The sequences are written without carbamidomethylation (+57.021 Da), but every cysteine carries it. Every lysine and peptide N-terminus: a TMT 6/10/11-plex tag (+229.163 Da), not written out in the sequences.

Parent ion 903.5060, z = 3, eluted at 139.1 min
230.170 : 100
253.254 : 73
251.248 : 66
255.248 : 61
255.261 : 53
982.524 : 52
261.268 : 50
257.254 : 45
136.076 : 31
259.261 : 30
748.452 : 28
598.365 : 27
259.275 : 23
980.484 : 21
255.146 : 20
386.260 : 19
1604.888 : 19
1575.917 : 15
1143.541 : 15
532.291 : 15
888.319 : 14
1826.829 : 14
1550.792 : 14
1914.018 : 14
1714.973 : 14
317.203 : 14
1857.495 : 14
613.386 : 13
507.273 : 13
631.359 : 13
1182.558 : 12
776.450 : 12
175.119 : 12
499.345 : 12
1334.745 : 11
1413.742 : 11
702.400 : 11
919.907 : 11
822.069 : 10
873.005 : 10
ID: STGGVAYDYILKPATDNVLPR (90%)
PTMs: only the fixed ones
Elemental formula: C117[13C]8H200N28[15N]2O36
Calculated monoisotopic mass: 2707.4951 Da
Precursor error: +0.4 ppm
Share of listed intensity explained: 33%
Bond coverage: 9 of 20
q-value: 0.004
Measured neutral mass: 2707.496 Da
Order not shown by the fragments: T2-G4, Y7-D8, I10-K12, P13-D16, N17-P20
Annotated peaks:
whole tag 230.17
y9 982.52
immonium Y 136.08
y5 598.37
b8 980.48
y2-NH3 255.15
b9 1143.54
b4 532.29
b1 317.20
b5 631.36
y1 175.12
b6 702.40

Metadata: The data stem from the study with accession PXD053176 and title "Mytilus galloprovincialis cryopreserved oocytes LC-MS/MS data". The sample was obtained from Mytilus galloprovincialis. Sample details: material: oocytes; multiplexed conditions: seawater control, DMSO 1.5 M, ethylene glycol 1.5 M, each cryoprotectant with flash freezing or monitored slow freezing; fraction: 6. Digestion: trypsin. The measurements were made on LTQ Orbitrap Elite.